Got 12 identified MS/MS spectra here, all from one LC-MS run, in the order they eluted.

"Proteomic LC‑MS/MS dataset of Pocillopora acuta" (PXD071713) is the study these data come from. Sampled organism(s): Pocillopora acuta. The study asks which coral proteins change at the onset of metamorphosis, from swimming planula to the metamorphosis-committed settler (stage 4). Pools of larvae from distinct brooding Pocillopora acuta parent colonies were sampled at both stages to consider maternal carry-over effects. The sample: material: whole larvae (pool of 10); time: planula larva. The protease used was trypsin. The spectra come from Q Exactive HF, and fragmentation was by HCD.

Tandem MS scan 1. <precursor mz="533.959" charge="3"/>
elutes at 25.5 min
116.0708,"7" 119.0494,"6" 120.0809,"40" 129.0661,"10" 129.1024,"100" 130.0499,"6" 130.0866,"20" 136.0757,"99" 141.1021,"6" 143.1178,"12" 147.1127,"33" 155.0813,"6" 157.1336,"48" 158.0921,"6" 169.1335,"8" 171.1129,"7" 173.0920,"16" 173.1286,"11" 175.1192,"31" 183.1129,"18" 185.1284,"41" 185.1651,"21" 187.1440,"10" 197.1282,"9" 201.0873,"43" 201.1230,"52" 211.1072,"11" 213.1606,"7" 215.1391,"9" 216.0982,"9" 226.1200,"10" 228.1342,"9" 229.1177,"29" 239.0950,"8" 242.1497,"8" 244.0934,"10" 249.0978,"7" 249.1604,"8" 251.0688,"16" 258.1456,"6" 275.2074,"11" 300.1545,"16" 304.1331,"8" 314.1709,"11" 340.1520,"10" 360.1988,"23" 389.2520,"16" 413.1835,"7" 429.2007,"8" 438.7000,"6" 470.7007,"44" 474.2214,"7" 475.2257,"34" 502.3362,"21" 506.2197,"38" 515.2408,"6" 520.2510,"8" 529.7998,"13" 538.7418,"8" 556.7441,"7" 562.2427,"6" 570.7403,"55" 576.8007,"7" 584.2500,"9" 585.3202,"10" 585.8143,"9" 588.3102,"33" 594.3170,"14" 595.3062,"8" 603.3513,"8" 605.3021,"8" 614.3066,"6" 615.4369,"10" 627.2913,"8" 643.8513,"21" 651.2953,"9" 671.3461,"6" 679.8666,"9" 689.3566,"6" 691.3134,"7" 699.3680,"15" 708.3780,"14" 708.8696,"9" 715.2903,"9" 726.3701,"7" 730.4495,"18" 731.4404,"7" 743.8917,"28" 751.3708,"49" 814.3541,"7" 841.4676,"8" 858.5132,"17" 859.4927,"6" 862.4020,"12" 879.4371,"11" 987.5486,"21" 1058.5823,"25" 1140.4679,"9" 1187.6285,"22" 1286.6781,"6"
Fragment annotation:
147.1127	y1
275.2074	y2
389.2520	y3
502.3362	y4
730.4495	y6
858.5132	y7
987.5486	y8
1058.5823	y9
529.7998	y9^2+
1187.6285	y10
594.3170	y10^2+
643.8513	y11^2+
708.3780	y12^2+
743.8917	y13^2+
185.1284	b2
314.1709	b3
129.1024	y1-H2O
130.0866	y1-NH3
841.4676	y7-NH3
585.3202	y10-H2O^2+
699.3680	y12-H2O^2+
595.3062	b6-H2O
157.1336	a2
300.1545	int(AEV)
429.2007	int(AEVE)
Possible peptides: {"IAEVEAEQDILNKK": "99%"}

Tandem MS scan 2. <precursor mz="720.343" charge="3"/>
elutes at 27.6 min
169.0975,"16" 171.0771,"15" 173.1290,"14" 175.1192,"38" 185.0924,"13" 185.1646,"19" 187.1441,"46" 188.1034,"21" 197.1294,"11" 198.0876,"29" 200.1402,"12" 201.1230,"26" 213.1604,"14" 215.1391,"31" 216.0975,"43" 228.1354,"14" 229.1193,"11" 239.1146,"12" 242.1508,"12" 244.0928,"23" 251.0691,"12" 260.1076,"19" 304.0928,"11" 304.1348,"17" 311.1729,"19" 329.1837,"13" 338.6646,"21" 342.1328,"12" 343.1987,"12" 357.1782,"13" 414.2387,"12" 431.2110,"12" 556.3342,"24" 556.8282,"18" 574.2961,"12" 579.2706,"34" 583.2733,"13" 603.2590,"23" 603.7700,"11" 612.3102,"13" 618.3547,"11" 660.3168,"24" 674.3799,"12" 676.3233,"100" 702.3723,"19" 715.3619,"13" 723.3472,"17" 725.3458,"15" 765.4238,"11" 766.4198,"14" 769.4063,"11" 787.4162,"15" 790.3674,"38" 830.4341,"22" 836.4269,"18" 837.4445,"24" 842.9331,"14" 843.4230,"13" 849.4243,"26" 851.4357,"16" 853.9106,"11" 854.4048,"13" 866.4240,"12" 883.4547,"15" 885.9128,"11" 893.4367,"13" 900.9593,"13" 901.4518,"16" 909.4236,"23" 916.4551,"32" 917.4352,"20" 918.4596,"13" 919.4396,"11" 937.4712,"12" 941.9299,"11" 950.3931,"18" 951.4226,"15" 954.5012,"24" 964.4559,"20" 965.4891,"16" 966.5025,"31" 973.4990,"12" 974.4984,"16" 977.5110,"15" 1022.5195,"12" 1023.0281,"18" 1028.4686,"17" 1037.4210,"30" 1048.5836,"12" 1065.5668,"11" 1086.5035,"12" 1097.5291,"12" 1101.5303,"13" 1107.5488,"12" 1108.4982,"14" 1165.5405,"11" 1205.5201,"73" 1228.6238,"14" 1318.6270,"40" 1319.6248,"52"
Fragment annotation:
175.1192	y1
579.2706	y4
676.3233	y5
338.6646	y5^2+
790.3674	y6
950.3931	y7
1037.4210	y8
1205.5201	y10
603.2590	y10^2+
215.1391	b2
343.1987	b3
414.2387	b4
883.4547	b8
954.5012	b9
197.1294	b2-H2O
937.4712	b9-NH3
187.1441	a2
Possible peptides: {"TLQAQLNNAPASC(cam)NPPC(cam)FR": "99%"}

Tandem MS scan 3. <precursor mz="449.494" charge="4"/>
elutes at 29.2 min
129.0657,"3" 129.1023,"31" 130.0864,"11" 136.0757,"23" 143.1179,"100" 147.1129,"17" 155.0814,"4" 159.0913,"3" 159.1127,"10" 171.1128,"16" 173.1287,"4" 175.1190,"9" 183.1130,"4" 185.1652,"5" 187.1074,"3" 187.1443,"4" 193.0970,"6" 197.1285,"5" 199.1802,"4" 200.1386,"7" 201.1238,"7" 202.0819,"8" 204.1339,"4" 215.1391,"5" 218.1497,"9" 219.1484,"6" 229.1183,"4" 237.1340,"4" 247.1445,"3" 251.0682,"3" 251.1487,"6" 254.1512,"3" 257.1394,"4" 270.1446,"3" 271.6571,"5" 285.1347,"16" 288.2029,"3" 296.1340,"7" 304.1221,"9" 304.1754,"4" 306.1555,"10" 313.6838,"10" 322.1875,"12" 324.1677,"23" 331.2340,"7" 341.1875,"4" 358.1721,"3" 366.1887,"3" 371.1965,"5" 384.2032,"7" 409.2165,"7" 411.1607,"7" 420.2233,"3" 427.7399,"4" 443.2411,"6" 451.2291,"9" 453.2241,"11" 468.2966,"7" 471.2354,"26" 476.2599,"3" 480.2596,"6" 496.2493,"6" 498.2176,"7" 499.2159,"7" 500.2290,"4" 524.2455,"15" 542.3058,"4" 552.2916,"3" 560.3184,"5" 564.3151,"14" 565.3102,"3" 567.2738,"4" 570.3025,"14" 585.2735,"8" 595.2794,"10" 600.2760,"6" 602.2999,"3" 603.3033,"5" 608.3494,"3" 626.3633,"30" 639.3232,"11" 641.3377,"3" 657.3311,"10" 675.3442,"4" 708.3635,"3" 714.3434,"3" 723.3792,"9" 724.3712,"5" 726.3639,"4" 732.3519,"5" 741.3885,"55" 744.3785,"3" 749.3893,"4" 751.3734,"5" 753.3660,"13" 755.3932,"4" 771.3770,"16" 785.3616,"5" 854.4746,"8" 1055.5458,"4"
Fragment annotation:
147.1129	y1
218.1497	y2
331.2340	y3
468.2966	y4
626.3633	y6
313.6838	y6^2+
741.3885	y7
371.1965	y7^2+
854.4746	y8
427.7399	y8^2+
1055.5458	y10
480.2596	y13^3+
171.1128	b2
641.3377	b6
129.1023	y1-H2O
130.0864	y1-NH3
200.1386	y2-H2O
201.1238	y2-NH3
608.3494	y6-H2O
723.3792	y7-H2O
724.3712	y7-NH3
476.2599	b5-H2O
143.1179	a2
296.1340	int(GTH)
306.1555	int(SVH-H2O)
322.1875	int(HLA)
324.1677	int(SVH)
384.2032	int(VHF)
409.2165	int(GTHL)
411.1607	int(DGTH)
471.2354	int(SVHF)
Possible peptides: {"GLSVHFVSNIDGTHLAK": "99%"}

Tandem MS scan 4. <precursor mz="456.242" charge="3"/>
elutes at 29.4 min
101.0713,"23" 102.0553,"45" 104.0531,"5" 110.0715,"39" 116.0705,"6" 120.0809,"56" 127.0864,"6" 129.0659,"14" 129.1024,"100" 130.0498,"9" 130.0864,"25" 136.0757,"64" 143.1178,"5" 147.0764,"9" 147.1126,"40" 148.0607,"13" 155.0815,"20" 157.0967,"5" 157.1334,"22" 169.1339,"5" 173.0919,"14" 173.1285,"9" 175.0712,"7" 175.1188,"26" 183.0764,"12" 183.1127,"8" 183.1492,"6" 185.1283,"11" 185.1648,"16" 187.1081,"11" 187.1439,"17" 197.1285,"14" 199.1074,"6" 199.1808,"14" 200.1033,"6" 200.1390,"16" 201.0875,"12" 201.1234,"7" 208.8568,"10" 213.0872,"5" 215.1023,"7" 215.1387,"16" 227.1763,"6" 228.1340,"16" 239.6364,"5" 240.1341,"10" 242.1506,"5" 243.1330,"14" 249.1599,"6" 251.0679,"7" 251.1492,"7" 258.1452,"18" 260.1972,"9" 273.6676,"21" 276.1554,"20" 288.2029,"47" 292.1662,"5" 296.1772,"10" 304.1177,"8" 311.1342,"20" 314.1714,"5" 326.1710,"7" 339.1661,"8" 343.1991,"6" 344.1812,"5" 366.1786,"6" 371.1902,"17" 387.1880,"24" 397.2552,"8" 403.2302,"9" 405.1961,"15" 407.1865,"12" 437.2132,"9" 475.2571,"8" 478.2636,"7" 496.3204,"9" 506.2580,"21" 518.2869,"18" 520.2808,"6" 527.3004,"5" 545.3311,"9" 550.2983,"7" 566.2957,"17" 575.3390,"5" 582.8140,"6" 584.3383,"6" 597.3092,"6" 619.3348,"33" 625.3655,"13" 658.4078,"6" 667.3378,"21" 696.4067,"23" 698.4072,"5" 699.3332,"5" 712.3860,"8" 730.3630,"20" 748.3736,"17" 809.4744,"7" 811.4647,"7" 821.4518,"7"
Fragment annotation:
147.1126	y1
276.1554	y2
405.1961	y3
518.2869	y4
292.1662	b2
407.1865	b3
506.2580	b4
619.3348	b5
748.3736	b6
129.1024	y1-H2O
130.0864	y1-NH3
258.1452	y2-H2O
387.1880	y3-H2O
730.3630	b6-H2O
366.1786	b6-NH3^2+
478.2636	a4
326.1710	int(LET-H2O)
344.1812	int(LET)
102.0553	imm(E)
136.0757	imm(Y)
Possible peptides: {"YKDVLETLEEK": "99%"}

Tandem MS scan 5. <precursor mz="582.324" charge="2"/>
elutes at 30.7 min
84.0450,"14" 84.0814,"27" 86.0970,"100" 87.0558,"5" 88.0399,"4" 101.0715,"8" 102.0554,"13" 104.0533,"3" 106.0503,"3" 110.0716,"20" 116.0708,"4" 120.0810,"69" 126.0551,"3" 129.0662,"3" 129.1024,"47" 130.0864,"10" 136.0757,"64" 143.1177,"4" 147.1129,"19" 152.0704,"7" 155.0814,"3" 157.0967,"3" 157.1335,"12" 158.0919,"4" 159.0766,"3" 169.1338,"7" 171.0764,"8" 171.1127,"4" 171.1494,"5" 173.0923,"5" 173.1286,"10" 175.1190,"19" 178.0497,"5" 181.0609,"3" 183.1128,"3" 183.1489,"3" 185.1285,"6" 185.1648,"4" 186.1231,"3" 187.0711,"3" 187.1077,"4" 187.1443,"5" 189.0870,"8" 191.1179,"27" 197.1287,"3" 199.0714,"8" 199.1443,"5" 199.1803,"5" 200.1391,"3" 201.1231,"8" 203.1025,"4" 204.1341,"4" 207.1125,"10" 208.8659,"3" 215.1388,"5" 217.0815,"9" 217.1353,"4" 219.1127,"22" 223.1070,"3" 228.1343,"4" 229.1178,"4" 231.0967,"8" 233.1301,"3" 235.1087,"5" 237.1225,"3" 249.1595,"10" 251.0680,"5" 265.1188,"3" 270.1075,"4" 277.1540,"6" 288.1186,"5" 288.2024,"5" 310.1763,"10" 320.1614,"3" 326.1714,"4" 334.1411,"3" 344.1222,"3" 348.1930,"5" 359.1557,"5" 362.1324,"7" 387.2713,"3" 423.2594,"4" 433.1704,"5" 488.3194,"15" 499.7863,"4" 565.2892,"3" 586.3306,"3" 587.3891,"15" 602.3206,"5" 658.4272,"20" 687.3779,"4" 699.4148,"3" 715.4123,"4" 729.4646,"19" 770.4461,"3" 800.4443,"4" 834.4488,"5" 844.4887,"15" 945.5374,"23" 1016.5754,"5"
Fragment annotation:
175.1190	y1
288.2024	y2
387.2713	y3
488.3194	y4
587.3891	y5
658.4272	y6
729.4646	y7
844.4887	y8
945.5374	y9
1016.5754	y10
219.1127	b2
320.1614	b3
158.0919	y1-NH3
499.7863	y10-H2O^2+
191.1179	a2
270.1075	int(ATD-H2O)
288.1186	int(ATD)
359.1557	int(ATDA)
86.0970	imm(L/I)
88.0399	imm(D)
120.0810	imm(F)
Possible peptides: {"FATDAAVTVLR": "99%"}

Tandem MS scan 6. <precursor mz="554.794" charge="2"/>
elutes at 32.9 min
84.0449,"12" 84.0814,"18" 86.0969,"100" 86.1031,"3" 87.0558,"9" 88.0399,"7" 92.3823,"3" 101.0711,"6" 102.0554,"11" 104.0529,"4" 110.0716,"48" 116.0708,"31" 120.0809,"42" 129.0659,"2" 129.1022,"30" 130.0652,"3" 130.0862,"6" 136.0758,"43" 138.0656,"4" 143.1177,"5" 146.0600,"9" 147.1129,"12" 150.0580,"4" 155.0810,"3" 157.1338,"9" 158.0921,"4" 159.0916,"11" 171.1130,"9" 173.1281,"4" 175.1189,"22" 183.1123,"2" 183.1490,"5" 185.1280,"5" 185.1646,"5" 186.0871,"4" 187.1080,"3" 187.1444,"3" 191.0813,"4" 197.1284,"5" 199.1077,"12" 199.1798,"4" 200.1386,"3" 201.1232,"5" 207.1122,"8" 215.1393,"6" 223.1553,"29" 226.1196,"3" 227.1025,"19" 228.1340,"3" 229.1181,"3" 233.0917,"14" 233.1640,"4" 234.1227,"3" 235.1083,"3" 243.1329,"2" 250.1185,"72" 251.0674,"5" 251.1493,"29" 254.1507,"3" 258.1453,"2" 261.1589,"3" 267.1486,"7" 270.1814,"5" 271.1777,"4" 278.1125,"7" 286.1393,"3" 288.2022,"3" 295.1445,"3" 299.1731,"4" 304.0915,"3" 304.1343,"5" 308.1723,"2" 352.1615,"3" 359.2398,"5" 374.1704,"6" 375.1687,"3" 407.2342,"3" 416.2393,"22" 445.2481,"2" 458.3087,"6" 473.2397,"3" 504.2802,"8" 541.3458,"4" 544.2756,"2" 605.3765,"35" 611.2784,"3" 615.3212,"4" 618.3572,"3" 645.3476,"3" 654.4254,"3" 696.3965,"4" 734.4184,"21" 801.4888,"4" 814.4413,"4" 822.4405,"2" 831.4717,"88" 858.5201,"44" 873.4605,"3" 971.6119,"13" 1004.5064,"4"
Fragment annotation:
175.1189	y1
288.2022	y2
359.2398	y3
458.3087	y4
605.3765	y5
734.4184	y6
831.4717	y7
416.2393	y7^2+
278.1125	b2
375.1687	b3
158.0921	y1-NH3
271.1777	y2-NH3
814.4413	y7-NH3
407.2342	y7-H2O^2+
87.0558	a1
250.1185	a2
143.1177	int(VA-CO)
157.1338	int(AL-CO)
171.1130	int(VA)
185.1280	int(AL)
199.1077	int(PE-CO)
227.1025	int(PE)
374.1704	int(PEF)
473.2397	int(PEFV)
544.2756	int(PEFVA)
84.0449	imm(E-H2O)
86.0969	imm(L/I)
102.0554	imm(E)
120.0809	imm(F)
136.0758	imm(Y)
Possible peptides: {"NYPEFVALR": "99%"}
Likely interfering peptide: HLGFLGPVIR/2 at m/z 554.84, with b2 251.1493, b3 308.1723, y5 541.3458, y6 654.4254, y8 858.5201

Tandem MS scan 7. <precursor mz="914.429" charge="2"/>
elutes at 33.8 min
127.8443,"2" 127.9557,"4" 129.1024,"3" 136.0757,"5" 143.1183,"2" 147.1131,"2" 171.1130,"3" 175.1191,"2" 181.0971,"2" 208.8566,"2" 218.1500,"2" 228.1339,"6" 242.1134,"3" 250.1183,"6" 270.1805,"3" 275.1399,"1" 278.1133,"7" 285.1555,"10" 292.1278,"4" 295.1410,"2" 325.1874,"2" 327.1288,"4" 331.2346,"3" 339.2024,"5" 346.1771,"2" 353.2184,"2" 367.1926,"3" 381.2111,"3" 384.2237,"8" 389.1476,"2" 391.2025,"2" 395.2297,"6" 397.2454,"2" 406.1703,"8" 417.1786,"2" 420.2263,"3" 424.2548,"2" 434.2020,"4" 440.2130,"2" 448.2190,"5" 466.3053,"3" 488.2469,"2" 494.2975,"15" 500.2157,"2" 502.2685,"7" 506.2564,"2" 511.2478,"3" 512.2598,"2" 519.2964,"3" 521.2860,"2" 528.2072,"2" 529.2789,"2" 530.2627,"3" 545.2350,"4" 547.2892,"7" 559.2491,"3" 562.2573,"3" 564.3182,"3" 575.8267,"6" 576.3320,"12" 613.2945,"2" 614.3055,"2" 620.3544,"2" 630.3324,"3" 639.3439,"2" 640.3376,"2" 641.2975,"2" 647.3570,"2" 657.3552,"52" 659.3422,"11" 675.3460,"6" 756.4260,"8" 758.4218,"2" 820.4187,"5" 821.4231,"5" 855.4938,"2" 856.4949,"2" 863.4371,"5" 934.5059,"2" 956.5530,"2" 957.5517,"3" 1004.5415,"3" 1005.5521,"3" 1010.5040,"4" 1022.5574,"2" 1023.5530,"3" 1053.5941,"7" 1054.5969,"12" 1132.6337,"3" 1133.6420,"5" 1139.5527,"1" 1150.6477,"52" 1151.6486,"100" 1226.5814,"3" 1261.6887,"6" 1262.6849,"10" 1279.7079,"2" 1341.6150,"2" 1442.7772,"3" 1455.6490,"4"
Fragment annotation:
175.1191	y1
521.2860	y4
620.3544	y5
863.4371	y8
1010.5040	y9
1139.5527	y10
1226.5814	y11
1341.6150	y12
1455.6490	y13
242.1134	b3-H2O
Possible peptides: {"ASTINDSEFGADVFAQR": "90%"}

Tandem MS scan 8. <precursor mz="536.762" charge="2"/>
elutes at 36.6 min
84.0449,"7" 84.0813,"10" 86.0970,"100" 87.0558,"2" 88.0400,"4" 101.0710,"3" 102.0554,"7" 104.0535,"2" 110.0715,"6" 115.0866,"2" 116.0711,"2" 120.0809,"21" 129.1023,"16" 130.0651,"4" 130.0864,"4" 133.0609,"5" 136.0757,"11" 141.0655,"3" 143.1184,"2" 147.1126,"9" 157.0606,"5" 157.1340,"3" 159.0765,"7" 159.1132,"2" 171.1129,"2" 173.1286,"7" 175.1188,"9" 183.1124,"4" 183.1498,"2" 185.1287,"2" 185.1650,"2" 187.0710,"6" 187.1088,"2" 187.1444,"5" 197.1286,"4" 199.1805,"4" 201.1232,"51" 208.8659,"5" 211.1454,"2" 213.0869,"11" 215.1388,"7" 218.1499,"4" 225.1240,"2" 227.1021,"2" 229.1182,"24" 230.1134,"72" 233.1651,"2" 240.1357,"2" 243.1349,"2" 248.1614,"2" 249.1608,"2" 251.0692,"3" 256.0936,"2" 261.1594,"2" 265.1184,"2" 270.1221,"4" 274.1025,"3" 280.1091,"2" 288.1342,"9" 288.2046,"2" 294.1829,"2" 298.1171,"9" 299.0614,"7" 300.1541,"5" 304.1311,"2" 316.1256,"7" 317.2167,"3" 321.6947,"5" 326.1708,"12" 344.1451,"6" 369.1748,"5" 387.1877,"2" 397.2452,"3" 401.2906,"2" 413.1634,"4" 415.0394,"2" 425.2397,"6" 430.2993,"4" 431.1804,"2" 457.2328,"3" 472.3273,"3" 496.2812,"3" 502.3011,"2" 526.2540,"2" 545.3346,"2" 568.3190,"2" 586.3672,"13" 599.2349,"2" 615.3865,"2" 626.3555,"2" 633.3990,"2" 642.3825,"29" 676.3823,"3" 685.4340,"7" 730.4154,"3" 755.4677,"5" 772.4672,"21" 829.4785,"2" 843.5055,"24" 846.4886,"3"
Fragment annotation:
133.0609	y1
230.1134	y2
187.0710	b2
274.1025	b3
387.1877	b4
213.0869	y2-NH3
326.1708	y3-NH3
256.0936	b3-H2O
369.1748	b4-H2O
599.2349	b6-H2O
159.0765	a2
344.1451	int(IDD)
431.1804	int(SIDD)
457.2328	int(IDDL)
84.0449	imm(E-H2O)
86.0970	imm(L/I)
87.0558	imm(N)
88.0400	imm(D)
102.0554	imm(E)
Possible peptides: {"GESIDDLIPN": "99%"}
Likely interfering peptide: DLASVNALLR/2 at m/z 536.31, with y1 175.1188, b2 229.1182, y2 288.2046, b3 300.1541, y4 472.3273, y5 586.3672, y6 685.4340, y7 772.4672, y8 843.5055

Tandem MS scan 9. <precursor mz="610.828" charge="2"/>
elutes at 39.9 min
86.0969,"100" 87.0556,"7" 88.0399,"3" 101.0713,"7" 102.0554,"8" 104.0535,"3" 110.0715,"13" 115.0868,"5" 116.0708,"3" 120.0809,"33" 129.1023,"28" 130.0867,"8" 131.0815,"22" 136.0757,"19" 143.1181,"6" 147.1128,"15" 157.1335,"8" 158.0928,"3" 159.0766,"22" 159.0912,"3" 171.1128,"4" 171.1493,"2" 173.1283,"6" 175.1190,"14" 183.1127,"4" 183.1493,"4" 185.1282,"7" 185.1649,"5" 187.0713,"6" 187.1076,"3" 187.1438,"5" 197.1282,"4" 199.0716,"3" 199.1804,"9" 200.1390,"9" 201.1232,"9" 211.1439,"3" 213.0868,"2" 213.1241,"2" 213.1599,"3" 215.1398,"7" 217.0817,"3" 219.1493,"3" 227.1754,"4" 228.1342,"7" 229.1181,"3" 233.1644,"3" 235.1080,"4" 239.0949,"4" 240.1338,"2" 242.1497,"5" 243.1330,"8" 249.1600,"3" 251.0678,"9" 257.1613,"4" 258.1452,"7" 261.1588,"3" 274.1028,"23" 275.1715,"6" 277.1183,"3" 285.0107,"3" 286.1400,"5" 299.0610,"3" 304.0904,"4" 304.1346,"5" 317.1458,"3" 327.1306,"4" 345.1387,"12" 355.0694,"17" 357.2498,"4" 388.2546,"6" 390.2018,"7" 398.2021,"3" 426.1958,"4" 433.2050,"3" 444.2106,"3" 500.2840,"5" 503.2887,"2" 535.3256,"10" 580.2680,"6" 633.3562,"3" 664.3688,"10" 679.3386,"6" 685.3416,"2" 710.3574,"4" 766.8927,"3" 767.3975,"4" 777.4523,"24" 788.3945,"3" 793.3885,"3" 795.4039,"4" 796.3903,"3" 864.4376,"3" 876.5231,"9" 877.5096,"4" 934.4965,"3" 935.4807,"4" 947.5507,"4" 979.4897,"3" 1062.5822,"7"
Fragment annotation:
147.1128	y1
275.1715	y2
388.2546	y3
535.3256	y4
664.3688	y5
777.4523	y6
876.5231	y7
947.5507	y8
1062.5822	y9
159.0766	b2
274.1028	b3
345.1387	b4
444.2106	b5
129.1023	y1-H2O
130.0867	y1-NH3
257.1613	y2-H2O
258.1452	y2-NH3
327.1306	b4-H2O
426.1958	b5-H2O
131.0815	a2
317.1458	a4
143.1181	int(AV-CO)
171.1128	int(AV)
185.1649	int(VL-CO)
187.0713	int(AD)
213.1599	int(VL)
215.1398	int(LE-CO)
233.1644	int(FL-CO)
242.1497	int(LQ)
243.1330	int(LE)
261.1588	int(FL)
277.1183	int(EF)
286.1400	int(DAV)
390.2018	int(LEF)
503.2887	int(LEFL)
86.0969	imm(L/I)
88.0399	imm(D)
101.0713	imm(Q)
102.0554	imm(E)
120.0809	imm(F)
Possible peptides: {"SADAVLEFLQK": "99%"}

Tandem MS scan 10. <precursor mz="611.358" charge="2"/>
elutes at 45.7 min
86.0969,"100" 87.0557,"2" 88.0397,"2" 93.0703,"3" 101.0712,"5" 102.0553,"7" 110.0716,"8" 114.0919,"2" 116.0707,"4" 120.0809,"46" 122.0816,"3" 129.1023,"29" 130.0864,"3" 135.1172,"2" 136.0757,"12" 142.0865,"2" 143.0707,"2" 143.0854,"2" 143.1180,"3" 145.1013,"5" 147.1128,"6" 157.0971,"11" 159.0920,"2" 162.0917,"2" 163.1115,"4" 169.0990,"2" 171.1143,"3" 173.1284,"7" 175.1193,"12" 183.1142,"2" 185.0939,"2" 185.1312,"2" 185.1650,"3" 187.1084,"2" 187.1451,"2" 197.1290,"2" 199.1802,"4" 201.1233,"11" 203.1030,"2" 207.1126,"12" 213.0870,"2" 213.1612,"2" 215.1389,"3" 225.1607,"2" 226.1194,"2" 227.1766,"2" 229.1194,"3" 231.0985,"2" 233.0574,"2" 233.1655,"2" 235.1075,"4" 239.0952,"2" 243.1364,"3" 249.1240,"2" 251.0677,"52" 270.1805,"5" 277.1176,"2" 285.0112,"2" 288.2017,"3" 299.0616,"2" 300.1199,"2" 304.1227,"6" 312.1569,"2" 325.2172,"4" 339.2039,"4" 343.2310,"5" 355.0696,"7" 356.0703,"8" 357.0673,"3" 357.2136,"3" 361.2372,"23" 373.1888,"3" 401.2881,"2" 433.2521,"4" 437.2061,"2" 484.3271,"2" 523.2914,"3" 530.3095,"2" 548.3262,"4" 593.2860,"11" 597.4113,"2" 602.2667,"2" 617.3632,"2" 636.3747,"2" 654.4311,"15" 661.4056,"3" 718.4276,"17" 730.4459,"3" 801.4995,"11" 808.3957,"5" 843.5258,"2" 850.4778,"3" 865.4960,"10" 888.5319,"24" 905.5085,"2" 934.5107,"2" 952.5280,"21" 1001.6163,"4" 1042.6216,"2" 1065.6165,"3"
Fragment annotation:
175.1193	y1
288.2017	y2
401.2881	y3
548.3262	y4
661.4056	y5
718.4276	y6
865.4960	y7
433.2521	y7^2+
952.5280	y8
1065.6165	y9
157.0971	b2
270.1805	b3
357.2136	b4
934.5107	b9
484.3271	y4-CH4SO
530.3095	y4-H2O
597.4113	y5-CH4SO
654.4311	y6-CH4SO
801.4995	y7-CH4SO
888.5319	y8-CH4SO
1001.6163	y9-CH4SO
339.2039	b4-H2O
129.1023	a2
143.1180	int(GL-CO)
171.1143	int(GL)
173.1284	int(IS-CO)
183.1142	int(IS-H2O)
185.1650	int(VI-CO)
199.1802	int(IL-CO)
201.1233	int(IS)
207.1126	int(SF-CO)
213.1612	int(VI)
227.1766	int(IL)
235.1075	int(SF)
86.0969	imm(L/I)
120.0809	imm(F)
Possible peptides: {"GVISFGLM(ox)ILR": "99%"}

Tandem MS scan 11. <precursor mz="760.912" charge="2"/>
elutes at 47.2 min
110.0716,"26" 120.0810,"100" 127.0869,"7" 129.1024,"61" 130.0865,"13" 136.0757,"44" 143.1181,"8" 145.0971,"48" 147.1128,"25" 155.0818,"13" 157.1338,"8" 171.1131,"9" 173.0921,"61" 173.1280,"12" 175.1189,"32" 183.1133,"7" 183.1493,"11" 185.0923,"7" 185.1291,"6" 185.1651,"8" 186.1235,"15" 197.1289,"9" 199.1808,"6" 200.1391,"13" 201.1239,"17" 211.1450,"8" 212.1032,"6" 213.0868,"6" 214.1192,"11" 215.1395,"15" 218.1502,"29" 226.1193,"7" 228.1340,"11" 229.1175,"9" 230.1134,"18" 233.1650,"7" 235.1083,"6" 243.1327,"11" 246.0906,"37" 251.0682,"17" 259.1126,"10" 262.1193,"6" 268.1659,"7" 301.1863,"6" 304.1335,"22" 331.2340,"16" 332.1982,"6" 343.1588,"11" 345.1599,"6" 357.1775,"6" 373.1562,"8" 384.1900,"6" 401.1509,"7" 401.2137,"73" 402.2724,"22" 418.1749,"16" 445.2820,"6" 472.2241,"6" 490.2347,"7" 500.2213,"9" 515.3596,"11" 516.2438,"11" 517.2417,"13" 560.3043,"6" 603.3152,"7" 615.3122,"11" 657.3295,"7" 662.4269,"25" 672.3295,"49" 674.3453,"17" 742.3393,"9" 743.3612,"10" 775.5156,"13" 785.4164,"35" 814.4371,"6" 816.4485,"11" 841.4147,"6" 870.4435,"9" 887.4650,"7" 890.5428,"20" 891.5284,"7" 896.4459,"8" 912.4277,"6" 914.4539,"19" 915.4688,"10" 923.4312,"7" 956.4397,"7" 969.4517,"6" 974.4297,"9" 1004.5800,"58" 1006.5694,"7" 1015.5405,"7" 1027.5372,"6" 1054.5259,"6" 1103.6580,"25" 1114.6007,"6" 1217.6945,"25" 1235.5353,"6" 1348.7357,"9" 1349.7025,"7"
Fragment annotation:
147.1128	y1
218.1502	y2
331.2340	y3
402.2724	y4
515.3596	y5
662.4269	y6
775.5156	y7
890.5428	y8
1004.5800	y9
1103.6580	y10
1217.6945	y11
1348.7357	y12
173.0921	b2
304.1335	b3
418.1749	b4
517.2417	b5
129.1024	y1-H2O
130.0865	y1-NH3
200.1391	y2-H2O
201.1239	y2-NH3
155.0818	b2-H2O
401.1509	b4-NH3
500.2213	b5-NH3
145.0971	a2
332.1982	int(FLA)
345.1599	int(MNV)
445.2820	int(IFLA)
490.2347	int(NDIF)
120.0810	imm(F)
Possible peptides: {"TAMNVNDIFLAIAK": "99%"}

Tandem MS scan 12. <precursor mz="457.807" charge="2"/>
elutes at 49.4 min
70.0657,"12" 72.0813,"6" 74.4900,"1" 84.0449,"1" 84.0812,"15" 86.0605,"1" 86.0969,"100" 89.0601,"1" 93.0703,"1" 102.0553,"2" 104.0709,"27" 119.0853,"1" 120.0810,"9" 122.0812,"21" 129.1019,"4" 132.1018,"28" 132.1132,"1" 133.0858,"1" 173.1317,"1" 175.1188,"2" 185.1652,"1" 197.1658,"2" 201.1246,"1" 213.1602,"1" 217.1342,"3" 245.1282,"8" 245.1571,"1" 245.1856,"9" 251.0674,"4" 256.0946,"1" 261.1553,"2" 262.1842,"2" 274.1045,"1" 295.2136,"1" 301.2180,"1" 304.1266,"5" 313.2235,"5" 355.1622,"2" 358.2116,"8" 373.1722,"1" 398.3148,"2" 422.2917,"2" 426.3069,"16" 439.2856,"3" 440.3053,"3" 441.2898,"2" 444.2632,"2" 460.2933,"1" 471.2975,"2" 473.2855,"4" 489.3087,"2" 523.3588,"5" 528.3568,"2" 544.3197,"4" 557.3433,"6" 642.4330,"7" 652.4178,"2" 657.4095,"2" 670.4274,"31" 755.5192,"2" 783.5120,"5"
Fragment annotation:
132.1018	y1
245.1856	y2
489.3087	y4
313.2235	b3
426.3069	b4
523.3588	b5
262.1842	b5^2+
670.4274	b6
783.5120	b7
471.2975	y4-H2O
295.2136	b3-H2O
652.4178	b6-H2O
398.3148	a4
642.4330	a6
755.5192	a7
217.1342	int(PF-CO)
245.1282	int(PF)
358.2116	int(LPF)
70.0657	imm(P)
84.0812	imm(K-NH3)
86.0969	imm(L/I)
120.0810	imm(F)
Possible peptides: {"KAILPFLL": "99%"}